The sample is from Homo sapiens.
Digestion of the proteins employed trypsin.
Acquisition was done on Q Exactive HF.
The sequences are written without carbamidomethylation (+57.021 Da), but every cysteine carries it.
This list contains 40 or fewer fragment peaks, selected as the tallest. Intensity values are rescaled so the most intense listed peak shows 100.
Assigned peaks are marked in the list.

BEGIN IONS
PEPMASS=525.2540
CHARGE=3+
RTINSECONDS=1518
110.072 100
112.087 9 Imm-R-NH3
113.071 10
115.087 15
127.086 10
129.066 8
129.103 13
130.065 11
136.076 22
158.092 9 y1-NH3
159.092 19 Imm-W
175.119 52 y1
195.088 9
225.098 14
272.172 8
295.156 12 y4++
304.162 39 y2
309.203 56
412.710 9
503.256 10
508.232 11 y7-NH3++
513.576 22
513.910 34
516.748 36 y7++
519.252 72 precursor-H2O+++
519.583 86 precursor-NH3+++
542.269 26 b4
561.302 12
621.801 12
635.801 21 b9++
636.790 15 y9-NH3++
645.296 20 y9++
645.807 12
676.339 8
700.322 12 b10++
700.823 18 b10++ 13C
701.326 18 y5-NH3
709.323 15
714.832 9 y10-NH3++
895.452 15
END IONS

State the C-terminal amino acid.
R, arginine.

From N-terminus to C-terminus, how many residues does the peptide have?
11 residues.

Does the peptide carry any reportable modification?
No, none to report.

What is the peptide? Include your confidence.
1) QRQEWQEREER (prob. 0.99)

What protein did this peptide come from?
Trichohyalin (TCHH, Q07283), residues 176 to 186.